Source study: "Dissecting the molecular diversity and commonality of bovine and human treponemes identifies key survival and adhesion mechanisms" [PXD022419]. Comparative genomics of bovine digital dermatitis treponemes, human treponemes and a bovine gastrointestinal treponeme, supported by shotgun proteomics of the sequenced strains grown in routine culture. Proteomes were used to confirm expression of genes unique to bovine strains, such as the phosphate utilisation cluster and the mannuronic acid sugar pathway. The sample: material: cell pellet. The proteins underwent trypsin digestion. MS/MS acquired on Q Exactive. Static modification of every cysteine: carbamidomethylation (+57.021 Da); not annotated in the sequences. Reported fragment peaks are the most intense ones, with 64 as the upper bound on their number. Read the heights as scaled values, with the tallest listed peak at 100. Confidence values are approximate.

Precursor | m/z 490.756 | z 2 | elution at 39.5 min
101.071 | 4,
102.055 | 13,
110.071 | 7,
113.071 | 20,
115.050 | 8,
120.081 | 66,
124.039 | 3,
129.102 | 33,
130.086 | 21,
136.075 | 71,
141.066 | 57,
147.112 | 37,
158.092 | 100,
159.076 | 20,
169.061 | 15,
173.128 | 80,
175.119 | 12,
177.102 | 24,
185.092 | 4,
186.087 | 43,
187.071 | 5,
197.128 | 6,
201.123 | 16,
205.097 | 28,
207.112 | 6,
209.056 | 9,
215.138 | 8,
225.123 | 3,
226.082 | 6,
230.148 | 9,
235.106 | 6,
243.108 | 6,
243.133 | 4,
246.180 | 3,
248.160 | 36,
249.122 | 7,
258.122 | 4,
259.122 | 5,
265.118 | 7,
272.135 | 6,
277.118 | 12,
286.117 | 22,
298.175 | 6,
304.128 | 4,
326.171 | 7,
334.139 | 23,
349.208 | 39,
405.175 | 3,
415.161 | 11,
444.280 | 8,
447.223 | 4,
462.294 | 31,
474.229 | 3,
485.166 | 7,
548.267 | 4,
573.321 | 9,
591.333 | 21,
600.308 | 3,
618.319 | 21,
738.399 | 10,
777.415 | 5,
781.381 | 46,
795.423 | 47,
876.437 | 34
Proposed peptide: NAGFELTTK
Reliability: 99%
Modifications: none
Molecular formula: C43H69N11O15
Monoisotopic mass: 979.4975 Da
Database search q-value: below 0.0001
Protein match: DUF4139 domain-containing protein (HMPREF9195_00629, A0AA87TFT8)
Protein positions: 507-515
Measured neutral mass: 979.497 Da
Stretches of unproven order: N1-A2
Peak annotations: 102.06 -> immonium E; 120.08 -> immonium F; 129.10 -> y1-18; 130.09 -> y1-17; 147.11 -> y1; 158.09 -> a2; 169.06 -> b2-17; 177.10 -> int. GF-28; 186.09 -> b2; 197.13 -> int. LT-18; 205.10 -> int. GF; 215.14 -> int. LT; 225.12 -> int. EL-18; 226.08 -> b3-17; 230.15 -> y2-18; 243.11 -> b3; 243.13 -> int. EL; 248.16 -> y2; 249.12 -> int. FE-28; 277.12 -> int. FE; 334.14 -> int. GFE; 349.21 -> y3; 405.18 -> int. AGFE; 444.28 -> y4-18; 447.22 -> int. GFEL; 462.29 -> y4; 573.32 -> y5-18; 591.33 -> y5; 738.40 -> y6; 777.42 -> y7-18; 795.42 -> y7